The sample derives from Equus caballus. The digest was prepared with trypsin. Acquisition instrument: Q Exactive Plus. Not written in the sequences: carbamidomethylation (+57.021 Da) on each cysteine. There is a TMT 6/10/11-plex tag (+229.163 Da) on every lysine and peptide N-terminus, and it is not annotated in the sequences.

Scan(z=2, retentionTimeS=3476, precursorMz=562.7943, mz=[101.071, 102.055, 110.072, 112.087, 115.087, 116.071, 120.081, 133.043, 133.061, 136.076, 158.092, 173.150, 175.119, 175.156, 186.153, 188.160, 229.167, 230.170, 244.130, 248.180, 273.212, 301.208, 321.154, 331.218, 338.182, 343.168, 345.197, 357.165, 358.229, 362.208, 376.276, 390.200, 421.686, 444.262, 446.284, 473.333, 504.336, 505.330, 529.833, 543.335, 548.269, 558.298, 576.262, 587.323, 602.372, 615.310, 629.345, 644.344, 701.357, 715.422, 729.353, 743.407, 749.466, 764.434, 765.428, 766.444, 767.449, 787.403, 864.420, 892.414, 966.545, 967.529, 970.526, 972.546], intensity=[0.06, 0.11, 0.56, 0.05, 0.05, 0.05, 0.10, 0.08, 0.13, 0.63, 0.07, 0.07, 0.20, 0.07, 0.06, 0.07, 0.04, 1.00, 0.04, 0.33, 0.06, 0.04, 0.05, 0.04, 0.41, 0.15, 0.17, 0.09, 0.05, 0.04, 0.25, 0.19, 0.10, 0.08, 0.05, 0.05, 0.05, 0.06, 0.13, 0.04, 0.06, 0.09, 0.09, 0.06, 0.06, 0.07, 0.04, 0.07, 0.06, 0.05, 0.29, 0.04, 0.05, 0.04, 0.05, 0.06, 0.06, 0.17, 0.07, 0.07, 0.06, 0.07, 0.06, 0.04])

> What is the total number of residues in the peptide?
7 amino acid residues.

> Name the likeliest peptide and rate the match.
DVVEDYR (0.95)

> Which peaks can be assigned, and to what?
* 102.055 = immonium E
* 112.087 = immonium R-NH3
* 136.076 = immonium Y
* 158.092 = y1-NH3
* 175.119 = y1
* 230.170 = whole tag
* 321.154 = y2-NH3
* 338.182 = y2
* 345.197 = b1
* 444.262 = b2
* 543.335 = b3
* 787.403 = b5

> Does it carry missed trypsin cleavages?
The peptide contains none.

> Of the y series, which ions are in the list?
y1 and y2.

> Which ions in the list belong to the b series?
b1, b2, b3 and b5.

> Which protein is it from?
Keratin, type II cytoskeletal 1 (KRT1, F7B7X0), residues 252 to 258.